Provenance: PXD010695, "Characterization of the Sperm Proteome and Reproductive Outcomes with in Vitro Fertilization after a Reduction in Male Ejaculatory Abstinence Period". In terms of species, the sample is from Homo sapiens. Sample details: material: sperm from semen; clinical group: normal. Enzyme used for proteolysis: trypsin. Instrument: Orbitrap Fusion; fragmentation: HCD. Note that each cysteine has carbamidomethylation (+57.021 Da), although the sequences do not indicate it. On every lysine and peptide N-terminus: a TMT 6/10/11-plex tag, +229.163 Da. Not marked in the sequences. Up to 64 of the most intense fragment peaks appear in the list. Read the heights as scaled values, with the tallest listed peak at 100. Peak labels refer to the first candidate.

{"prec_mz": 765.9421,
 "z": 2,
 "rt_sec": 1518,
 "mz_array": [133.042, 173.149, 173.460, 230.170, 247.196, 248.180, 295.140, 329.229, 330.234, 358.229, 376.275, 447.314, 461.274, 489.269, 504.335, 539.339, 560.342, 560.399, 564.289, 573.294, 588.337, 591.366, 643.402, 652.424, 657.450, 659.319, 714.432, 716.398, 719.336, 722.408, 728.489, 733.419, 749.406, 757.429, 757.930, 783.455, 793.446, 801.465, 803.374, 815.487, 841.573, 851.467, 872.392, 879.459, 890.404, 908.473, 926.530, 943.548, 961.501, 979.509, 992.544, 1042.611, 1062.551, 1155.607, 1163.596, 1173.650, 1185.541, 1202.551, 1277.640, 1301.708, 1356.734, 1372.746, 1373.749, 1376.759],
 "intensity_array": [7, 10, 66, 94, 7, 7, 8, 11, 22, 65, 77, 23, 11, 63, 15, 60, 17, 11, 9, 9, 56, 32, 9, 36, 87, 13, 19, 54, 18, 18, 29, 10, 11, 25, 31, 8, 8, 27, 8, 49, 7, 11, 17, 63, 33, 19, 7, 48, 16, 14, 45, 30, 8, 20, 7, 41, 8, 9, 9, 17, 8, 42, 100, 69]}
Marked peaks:
intact tag	230.170
y1	376.275
b1	358.229
b5	879.459
b2	489.269
y2	539.339
b3	588.337
b4	716.398
y4	815.487
y5	943.548
b6	992.544
y7	1173.650
y3	652.424
prec-NH3^2 13C	757.930
y6	1042.611
prec-NH3^2	757.429
a1	330.234
b7	1155.607
a3	560.342
a5	851.467
a2	461.274
What it could be:
- QMVQYIYK	confident, 99%
Mods: only the fixed ones
Precursor mass error: +1.0 ppm
Bonds covered: 7 of 7
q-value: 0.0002
Protein: Tumor necrosis factor ligand superfamily member 10 (TNFSF10, P50591)
Protein positions: 205-212
Taxon: Homo sapiens
Observed mass: 1529.870 Da
Order not fixed by the main ion series: none